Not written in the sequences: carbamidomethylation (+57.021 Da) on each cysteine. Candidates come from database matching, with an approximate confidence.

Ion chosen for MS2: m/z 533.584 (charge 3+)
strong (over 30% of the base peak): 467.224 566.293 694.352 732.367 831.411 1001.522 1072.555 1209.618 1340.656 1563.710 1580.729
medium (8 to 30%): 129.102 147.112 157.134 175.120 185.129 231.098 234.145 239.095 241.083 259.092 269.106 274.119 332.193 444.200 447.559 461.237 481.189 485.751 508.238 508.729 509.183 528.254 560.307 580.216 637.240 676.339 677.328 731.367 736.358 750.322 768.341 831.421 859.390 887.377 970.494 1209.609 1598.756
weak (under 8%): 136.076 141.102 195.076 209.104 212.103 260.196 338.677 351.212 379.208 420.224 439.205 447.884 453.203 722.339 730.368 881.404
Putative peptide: EEMHAGLHQVYER
Certainty: secure, 99%
Explained intensity: 55%; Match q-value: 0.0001
Matched peaks: {"175.120": "y1 +R", "467.224": "y3 +YE", "566.293": "y4 +V", "694.352": "y5 +Q", "831.411": "y6 +H", "1001.522": "y8 +GL", "1072.555": "y9 +A", "1209.609": "y10 +H", "1340.656": "y11 +M", "447.559": "y11³⁺", "259.092": "b2 +EE", "768.341": "b7", "453.203": "b8²⁺ +H", "676.339": "y5-H2O", "677.328": "y5-NH3", "338.677": "y5-H2O²⁺", "241.083": "b2-H2O", "509.183": "b4-H2O", "580.216": "b5-H2O", "637.240": "b6-H2O", "750.322": "b7-H2O", "887.377": "b8-H2O", "444.200": "b8-H2O²⁺", "231.098": "a2", "209.104": "HA internal", "269.106": "MH internal", "379.208": "LHQ internal", "528.254": "HQVY internal", "136.076": "imm(Y)"}

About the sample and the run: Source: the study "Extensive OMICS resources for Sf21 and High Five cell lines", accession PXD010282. Species listed for the study: Spodoptera frugiperda and Trichoplusia ni. Cleaved with trypsin. Where isotope peaks gave a fragment's charge, it was converted to its singly charged m/z.